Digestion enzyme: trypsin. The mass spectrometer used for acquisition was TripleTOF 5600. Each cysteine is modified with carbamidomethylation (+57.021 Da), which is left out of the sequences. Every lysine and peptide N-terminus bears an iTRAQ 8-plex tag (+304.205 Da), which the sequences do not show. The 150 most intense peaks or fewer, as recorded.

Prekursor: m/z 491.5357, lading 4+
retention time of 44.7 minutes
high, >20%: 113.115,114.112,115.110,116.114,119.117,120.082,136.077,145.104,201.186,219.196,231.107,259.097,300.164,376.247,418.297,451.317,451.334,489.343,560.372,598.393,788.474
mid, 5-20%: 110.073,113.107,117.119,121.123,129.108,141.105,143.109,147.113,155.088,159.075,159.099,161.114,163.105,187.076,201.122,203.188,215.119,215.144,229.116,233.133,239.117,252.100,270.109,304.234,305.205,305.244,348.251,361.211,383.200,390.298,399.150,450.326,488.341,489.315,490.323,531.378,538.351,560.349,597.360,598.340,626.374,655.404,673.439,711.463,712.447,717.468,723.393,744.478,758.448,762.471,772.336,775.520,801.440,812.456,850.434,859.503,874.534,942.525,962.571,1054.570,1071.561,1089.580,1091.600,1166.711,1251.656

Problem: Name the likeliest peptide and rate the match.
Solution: AIAIDATEYIFK (firm)

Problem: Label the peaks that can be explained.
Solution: 113.107 tag reporter | 113.115 tag reporter | 114.112 tag reporter | 115.110 tag reporter | 116.114 tag reporter | 117.119 tag reporter | 119.117 tag reporter | 136.077 imm(Y) | 348.251 a1 | 376.247 b1 | 451.317 y1 | 489.343 b2 | 560.372 b3 | 598.393 y2 | 711.463 y3 | 788.474 b5 | 859.503 b6 | 874.534 y4

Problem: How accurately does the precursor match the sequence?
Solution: The theoretical m/z is 491.5395, which gives an error of -7.7 ppm.

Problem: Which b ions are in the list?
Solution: b1, b2, b3, b5 and b6.

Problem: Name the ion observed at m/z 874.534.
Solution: The m/z 874.534 peak is y4, meaning the last 4 residues (YIFK), charge 1+.

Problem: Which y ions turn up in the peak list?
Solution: y1, y2, y3 and y4.